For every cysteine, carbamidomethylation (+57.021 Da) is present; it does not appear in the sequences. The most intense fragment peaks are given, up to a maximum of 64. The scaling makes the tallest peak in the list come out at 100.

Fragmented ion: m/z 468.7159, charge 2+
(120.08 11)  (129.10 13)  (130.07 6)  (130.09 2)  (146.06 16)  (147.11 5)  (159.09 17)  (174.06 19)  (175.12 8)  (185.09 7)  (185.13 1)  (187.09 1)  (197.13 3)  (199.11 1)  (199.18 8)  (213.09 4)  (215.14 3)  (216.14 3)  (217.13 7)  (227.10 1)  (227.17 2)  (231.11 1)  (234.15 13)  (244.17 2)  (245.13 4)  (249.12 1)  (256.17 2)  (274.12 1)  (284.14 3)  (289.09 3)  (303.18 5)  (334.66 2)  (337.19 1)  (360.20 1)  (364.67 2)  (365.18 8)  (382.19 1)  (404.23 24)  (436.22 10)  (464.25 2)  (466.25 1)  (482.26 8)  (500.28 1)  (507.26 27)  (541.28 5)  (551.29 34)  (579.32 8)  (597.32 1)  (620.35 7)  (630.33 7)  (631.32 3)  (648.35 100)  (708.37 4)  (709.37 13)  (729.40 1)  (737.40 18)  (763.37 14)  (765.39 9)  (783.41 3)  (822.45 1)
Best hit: (ac)-MDPFTQR
Confidence in the match: 0.99
Close rivals: n/a
Elemental formula: C40H61N11O13S
Mass error: +0.2 ppm
Explained intensity: 55%
Backbone bonds with an ion: 6 of 6
Observed mass: 935.417 Da
Stretches of unproven order: none
Fragment ions: {"120.08": "imm. F", "146.06": "a(1)", "174.06": "b(1)", "175.12": "y(1)", "185.09": "internal DP-28", "213.09": "internal DP", "217.13": "internal PF-28", "231.11": "internal FT-18", "245.13": "internal PF", "249.12": "internal FT", "289.09": "b(2)", "303.18": "y(2)", "382.19": "y(6)^2", "404.23": "y(3)", "551.29": "y(4)", "630.33": "y(5)-18", "631.32": "y(5)-17", "648.35": "y(5)", "763.37": "y(6)"}

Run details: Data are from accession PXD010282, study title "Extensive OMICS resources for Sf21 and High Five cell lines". The study's record names Spodoptera frugiperda and Trichoplusia ni. Recorded for this sample: strain: High Five; material: cells; extract: tryptic peptides, high pH reversed-phase prefractionated; method: MaxQuant Andromeda peak list, HCD FTMS. Cleavage enzyme: trypsin. Multiply charged fragments may be listed at their singly charged m/z, since the data were charge-deconvoluted.